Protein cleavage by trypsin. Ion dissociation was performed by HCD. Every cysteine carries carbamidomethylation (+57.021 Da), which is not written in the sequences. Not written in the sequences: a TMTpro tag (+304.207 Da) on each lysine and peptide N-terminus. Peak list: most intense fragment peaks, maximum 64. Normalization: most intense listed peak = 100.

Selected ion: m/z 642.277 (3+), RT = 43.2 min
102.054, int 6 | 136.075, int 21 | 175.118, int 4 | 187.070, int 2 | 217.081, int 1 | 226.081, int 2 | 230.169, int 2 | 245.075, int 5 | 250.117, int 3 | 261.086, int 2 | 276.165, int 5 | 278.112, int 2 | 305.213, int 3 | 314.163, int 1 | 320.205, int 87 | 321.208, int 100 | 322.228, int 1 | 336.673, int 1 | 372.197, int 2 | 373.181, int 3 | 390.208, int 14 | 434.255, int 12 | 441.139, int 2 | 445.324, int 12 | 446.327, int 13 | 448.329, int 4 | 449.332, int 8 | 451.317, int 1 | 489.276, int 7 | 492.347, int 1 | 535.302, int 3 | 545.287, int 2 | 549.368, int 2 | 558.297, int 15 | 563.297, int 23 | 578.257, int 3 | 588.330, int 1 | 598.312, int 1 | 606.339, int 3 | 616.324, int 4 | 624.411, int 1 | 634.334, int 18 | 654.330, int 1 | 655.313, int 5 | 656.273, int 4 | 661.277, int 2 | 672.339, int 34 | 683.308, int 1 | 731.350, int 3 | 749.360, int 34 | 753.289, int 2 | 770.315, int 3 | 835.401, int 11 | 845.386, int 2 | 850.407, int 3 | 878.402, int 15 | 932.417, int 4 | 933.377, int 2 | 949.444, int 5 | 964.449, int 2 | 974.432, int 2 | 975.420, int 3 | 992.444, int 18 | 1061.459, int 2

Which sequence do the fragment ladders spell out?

The precursor's neutral mass is 1923.809 Da, given m/z 642.277 and charge 3+.

y series, reading in from the C-terminus, initial value water plus a proton (19.018):
y1 175.118: +156.100 = R
y2 276.165: +101.047 = T
y3 390.208: +114.043 = N
y4 489.276: +99.068 = V
y5 656.273: +166.997 = S(+79.97)
y6 770.315: +114.042 = N
y7 933.377: +163.062 = Y
Step from the final y ion to the whole peptide (MH+): 991.44 = a gap (residues unknown)

The b-ion series, read from the N-terminus, with a start of 1.007 (one proton):
b1 434.255: +433.248 = E with the terminal +304.21
b2 563.297: +129.042 = E
b3 634.334: +71.037 = A
b4 749.360: +115.026 = D
b5 878.402: +129.042 = E
b6 992.444: +114.042 = N

Record: peptide EEADENYNS(+79.97)VNTR, matched; mass 1923.817 Da, calculated.

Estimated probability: 99%
Matched peaks: 175.118 [y(1)+], 276.165 [y(2)+], 390.208 [y(3)+], 489.276 [y(4)+], 656.273 [y(5)+], 770.315 [y(6)+], 933.377 [y(7)+], 434.255 [b(1)+], 563.297 [b(2)+], 634.334 [b(3)+], 749.360 [b(4)+], 878.402 [b(5)+], 992.444 [b(6)+], 372.197 [y(3)-H2O+], 373.181 [y(3)-NH3+], 558.297 [y(5)-H3PO4+], 672.339 [y(6)-H3PO4+], 753.289 [y(6)-NH3+], 336.673 [y(6)-H3PO4++], 835.401 [y(7)-H3PO4+], 949.444 [y(8)-H3PO4+], 545.287 [b(2)-H2O+], 616.324 [b(3)-H2O+], 731.350 [b(4)-H2O+], 974.432 [b(6)-H2O+], 975.420 [b(6)-NH3+], 535.302 [a(2)+], 606.339 [a(3)+], 850.407 [a(5)+], 964.449 [a(6)+], 187.070 [int(AD)], 217.081 [int(DE-CO)], 245.075 [int(DE)], 250.117 [int(NY-CO)], 278.112 [int(NY)], 102.054 [imm(E)], 136.075 [imm(Y)], 305.213 [cleaved tag]